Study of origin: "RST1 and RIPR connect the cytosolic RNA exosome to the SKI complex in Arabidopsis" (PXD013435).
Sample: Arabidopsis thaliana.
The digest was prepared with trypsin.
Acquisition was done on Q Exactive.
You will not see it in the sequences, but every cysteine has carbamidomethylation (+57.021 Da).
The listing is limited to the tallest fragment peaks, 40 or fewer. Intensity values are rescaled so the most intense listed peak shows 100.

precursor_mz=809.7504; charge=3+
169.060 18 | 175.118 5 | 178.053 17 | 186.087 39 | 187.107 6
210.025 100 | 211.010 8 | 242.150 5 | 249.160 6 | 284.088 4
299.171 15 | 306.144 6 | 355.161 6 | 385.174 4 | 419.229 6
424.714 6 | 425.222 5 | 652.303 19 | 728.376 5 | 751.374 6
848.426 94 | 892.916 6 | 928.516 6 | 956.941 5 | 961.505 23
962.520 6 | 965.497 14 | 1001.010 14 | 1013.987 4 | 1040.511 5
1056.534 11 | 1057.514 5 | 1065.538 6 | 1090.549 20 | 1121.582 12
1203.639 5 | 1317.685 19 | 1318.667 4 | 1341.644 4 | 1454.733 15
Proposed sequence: GQLQAYALQHNLELPVYANER
Match confidence: confident
Chemical formula: C108H167N31O33; Calculated mass: 2426.2343 Da; Cleavages seen: 13 of 20; Neutral mass: 2426.229 Da
Ion assignments: 175.118 (y(1)) | 652.303 (y(5)) | 751.374 (y(6)) | 848.426 (y(7)) | 424.714 (y(7) 2+) | 961.505 (y(8)) | 1090.549 (y(9)) | 1203.639 (y(10)) | 1317.685 (y(11)) | 1454.733 (y(12)) | 965.497 (y(16) 2+) | 1001.010 (y(17) 2+) | 1121.582 (y(19) 2+) | 186.087 (b(2)) | 299.171 (b(3)) | 1056.534 (y(18)-NH3 2+) | 169.060 (b(2)-NH3) | 242.150 (int(QL)) | 306.144 (int(AYA)) | 419.229 (int(AYAL))